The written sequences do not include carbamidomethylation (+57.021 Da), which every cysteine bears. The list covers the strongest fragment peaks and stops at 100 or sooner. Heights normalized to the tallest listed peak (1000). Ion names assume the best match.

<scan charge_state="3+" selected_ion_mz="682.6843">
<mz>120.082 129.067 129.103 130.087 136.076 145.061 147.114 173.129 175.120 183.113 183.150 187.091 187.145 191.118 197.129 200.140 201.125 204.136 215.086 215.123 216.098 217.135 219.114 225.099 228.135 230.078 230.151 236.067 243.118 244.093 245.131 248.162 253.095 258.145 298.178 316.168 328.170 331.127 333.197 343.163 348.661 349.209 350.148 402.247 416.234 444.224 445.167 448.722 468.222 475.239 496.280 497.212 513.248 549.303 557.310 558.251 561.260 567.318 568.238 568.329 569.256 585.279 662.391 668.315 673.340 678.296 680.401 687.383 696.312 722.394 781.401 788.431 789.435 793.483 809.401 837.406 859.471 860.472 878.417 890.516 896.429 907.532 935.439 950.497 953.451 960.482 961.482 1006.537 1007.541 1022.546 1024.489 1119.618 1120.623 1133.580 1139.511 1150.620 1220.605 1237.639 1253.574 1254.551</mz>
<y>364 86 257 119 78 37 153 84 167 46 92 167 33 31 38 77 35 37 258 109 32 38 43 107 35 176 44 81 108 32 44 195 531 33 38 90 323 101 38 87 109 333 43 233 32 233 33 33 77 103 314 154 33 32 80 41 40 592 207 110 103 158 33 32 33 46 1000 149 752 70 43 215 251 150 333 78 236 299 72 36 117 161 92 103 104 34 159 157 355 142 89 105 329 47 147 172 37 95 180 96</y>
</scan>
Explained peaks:
* 147.114 = y1+
* 248.162 = y2+
* 349.209 = y3+
* 496.280 = y4+
* 567.318 = y5+
* 680.401 = y6+
* 793.483 = y7+
* 907.532 = y8+
* 1022.546 = y9+
* 1150.620 = y11+
* 1237.639 = y12+
* 253.095 = b2+
* 350.148 = b3+
* 497.212 = b4+
* 696.312 = b6+
* 348.661 = b6++
* 809.401 = b7+
* 896.429 = b8+
* 448.722 = b8++
* 953.451 = b9+
* 1024.489 = b10+
* 1139.511 = b11+
* 1253.574 = b12+
* 129.103 = y1-H2O+
* 130.087 = y1-NH3+
* 230.151 = y2-H2O+
* 549.303 = y5-H2O+
* 662.391 = y6-H2O+
* 890.516 = y8-NH3+
* 1133.580 = y11-NH3+
* 1220.605 = y12-NH3+
* 678.296 = b6-H2O+
* 878.417 = b8-H2O+
* 935.439 = b9-H2O+
* 468.222 = b9-H2O++
* 561.260 = b11-H2O++
* 225.099 = a2+
* 668.315 = a6+
* 781.401 = a7+
* 129.067 = int GA
* 145.061 = int SG
* 173.129 = int LS-CO
* 183.113 = int LS-H2O
* 191.118 = int FA-CO
* 200.140 = int NI-CO
* 201.125 = int LS
* 216.098 = int SGA
* 217.135 = int PF-CO
* 219.114 = int FA
* 228.135 = int NI
* 230.078 = int DN
* 244.093 = int GAD
* 245.131 = int PF
* 258.145 = int LSG
* 316.168 = int PFA
* 331.127 = int SGAD
* 343.163 = int DNI
* 444.224 = int PFAQ
* 557.310 = int PFAQL
* 120.082 = imm(F)
Candidate sequences:
  DHPFAQLSGADNIIAFTTK (confidence 99%)
Chemical formula: C92H140N24O29
Calculated mass: 2045.0218 Da
Explained intensity: 62%
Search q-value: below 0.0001
Precursor neutral mass: 2045.031 Da

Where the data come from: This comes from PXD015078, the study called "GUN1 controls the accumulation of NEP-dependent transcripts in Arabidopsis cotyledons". Organism of origin: Arabidopsis thaliana. Experimental condition: strain: Col-0; genotype: wild type; material: seedlings (cotyledons); treatment: none (no lincomycin); time: 6 days after sowing; extract: soluble protein fraction. For digestion, trypsin was used. The measurements were made on Q Exactive.